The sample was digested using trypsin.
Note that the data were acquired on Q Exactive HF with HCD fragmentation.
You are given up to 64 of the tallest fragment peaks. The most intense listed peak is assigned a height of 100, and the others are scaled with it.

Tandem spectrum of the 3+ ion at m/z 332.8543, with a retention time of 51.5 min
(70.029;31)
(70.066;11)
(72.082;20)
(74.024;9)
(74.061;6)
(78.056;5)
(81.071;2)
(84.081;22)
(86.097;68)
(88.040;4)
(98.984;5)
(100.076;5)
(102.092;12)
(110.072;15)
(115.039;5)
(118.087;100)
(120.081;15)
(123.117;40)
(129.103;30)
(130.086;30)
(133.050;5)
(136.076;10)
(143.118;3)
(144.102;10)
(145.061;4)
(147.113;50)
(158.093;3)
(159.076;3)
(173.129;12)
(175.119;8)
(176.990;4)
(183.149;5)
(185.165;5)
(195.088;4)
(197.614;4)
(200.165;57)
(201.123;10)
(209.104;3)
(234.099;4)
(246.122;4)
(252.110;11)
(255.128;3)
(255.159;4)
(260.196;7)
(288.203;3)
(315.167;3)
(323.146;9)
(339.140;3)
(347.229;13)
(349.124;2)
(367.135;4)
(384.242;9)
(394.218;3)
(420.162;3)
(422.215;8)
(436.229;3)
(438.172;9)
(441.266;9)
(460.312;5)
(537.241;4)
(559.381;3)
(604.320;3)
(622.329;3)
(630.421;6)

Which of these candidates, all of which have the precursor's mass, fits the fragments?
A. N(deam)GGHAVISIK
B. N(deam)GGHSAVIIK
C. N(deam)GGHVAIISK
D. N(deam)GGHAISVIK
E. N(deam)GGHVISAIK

The answer is A, N(deam)GGHAVISIK.

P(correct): 0.99
Fragment annotation: imm(L/I) 86.097, y1 147.113, y1-NH3 130.086, y1-H2O 129.103, imm(K-NH3) 84.081, imm(V) 72.082, imm(H) 110.072, y3 347.229, int. GGH 252.110, y9++ 441.266, int. GGHA 323.146, b5 438.172, y7++ 384.242, y2 260.196, y6 630.421, y1++ 74.061, y4 460.312, b6 537.241, b4 367.135, a2 145.061, a1 88.040, b5-H2O 420.162, a4 339.140, y5 559.381, b4-H2O 349.124